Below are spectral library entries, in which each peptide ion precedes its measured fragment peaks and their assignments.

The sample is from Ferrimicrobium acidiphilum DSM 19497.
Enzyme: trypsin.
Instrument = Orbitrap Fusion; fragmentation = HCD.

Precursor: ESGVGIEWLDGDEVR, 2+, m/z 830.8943
144.381 4
170.424 4
173.382 13
173.401 42
178.907 5
256.096 4 b3-18
274.104 13 b3
327.167 17
340.204 5
345.177 9 a4
355.160 11 b4-18
373.171 5 b4
412.183 16 b5-18
430.199 8 b5
497.275 10
515.281 14 a6
525.269 17 b6-18
543.281 6 b6
575.278 24 y5
654.302 8 b7-18
655.316 6
672.319 8 b7
690.308 37 y6
803.393 46 y7
812.882 6
821.894 12 precursor-18^2
840.397 8 b8-18
989.470 73 y8
989.681 4
1075.035 6
1100.511 13 y9-18
1118.515 100 y9
1231.607 21 y10
1271.630 6
1288.622 80 y11
1444.714 10 y13
Probability: 99%

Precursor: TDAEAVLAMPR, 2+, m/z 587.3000
129.066 3
158.093 2 y1-17
166.054 6
171.077 6
173.093 4 AE-28 internal
173.382 4
173.401 13
175.119 3 y1
189.087 11 a2
201.087 16 AE internal
217.083 46 b2
255.146 6 y2-17
270.110 4 b3-18
272.093 2
272.125 15 AEA internal
272.172 22 y2
288.120 29 b3
288.154 2
312.193 4
313.122 3
316.114 5 DAE internal
343.200 3
371.150 3
371.194 5 AEAV internal
387.152 6 DAEA internal
389.166 4 a4
399.152 11 b4-18
403.213 29 y3
403.268 3
417.162 18 b4
443.179 4
458.220 3
460.205 2 a5
470.190 12 b5-18
471.206 3
474.251 65 y4
486.220 4
488.200 27 b5
516.233 2
542.245 3
559.270 5
567.251 3
569.262 7 b6-18
601.284 3
618.299 3
658.310 3
680.334 4
682.342 4 b7-18
686.268 3
686.403 85 y6
700.355 6 b7
731.384 3
753.378 4 b8-18
757.440 100 y7
771.388 5 b8
860.427 7
880.458 4
886.482 50 y8
902.416 2
957.519 55 y9
988.587 5
1007.493 2
1008.484 3
1072.543 7 y10
Probability: 99%

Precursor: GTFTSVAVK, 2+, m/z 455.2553
96.045 3
101.071 6
110.071 5
113.071 14
120.081 100 F immonium
120.091 4
126.946 3
129.102 7 y1-18
130.086 9 y1-17
131.081 31 a2
136.075 4
141.066 5 b2-18
143.118 25 VA-28 internal
147.113 22 y1
156.077 4
158.094 3
159.077 19 b2
171.074 3
171.113 9 VA internal
173.397 61
173.410 4
173.452 3
176.107 8
182.556 4
199.181 4
212.114 10
221.129 24 TF-28 internal
229.155 36 y2-17
246.182 11 y2
249.123 12 TF internal
258.147 10 SVA internal
266.116 5
288.132 5 b3-18
317.218 27 y3
318.150 8
341.183 6
359.192 12 TSVA internal
360.711 5
367.216 7 y7-18^2
376.219 4 y7^2
399.807 4
406.721 7
416.290 11 y4
417.739 6 y8-18^2
437.248 6
446.253 6 precursor-18^2
488.253 6
503.320 56 y5
604.369 82 y6
610.367 8
646.323 5 b7-18
721.407 7
722.393 6
733.427 12 y7-18
751.437 56 y7
Probability: 99%

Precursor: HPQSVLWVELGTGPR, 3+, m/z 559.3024
145.799 6
159.091 37 W immonium
169.757 7
173.385 23
173.404 28
187.086 12
202.108 9
229.119 8 VE internal
277.652 8
329.195 15 y3
424.726 25 b7^2
430.244 14 y4
474.257 11 b8^2
487.263 100 y5
509.807 9
538.767 10
549.282 19 b5
554.298 15
600.348 44 y6
662.364 71 b6
679.012 10
711.382 15 y7-18
729.392 95 y7
818.456 12
828.461 35 y8
830.438 13 b7-18
848.444 81 b7
947.512 28 b8
948.529 12
1059.544 10
1076.560 31 b9
Probability: 99%

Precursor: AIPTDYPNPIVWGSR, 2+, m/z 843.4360
157.118 1
157.133 5 a2
171.113 4 PT-28 internal
173.387 15
173.406 7
183.150 2
185.128 2 b2
199.107 4 PT internal
203.085 5
212.104 3 PN internal
215.140 2
296.123 3 PTD-18 internal
302.153 5
314.135 21 PTD internal
319.172 6 y3
389.149 2
449.204 16
450.213 2
477.199 18 PTDY internal
505.252 11 y4
513.280 3 y9^2
542.796 5
548.236 4
554.216 2
594.813 2 y10^2
604.320 6 y5
661.321 2 b6
685.883 3
688.289 4
697.875 2
729.867 5
732.091 2
742.364 3 y13-18^2
742.870 4 y13-18^2 iso1
751.377 39 y13^2
814.458 21 y7
928.497 10 y8
987.522 3
997.502 4
1025.301 3
1025.554 100 y9
1066.582 2
1084.582 20
1155.616 4
1160.619 2
1161.586 2
1188.616 17 y10
1270.650 3
1271.664 3
1290.594 2
1303.643 19 y11
1370.740 5
1384.720 2
1404.692 9 y12
1414.669 5
1501.746 13 y13
1537.200 2
Probability: 99%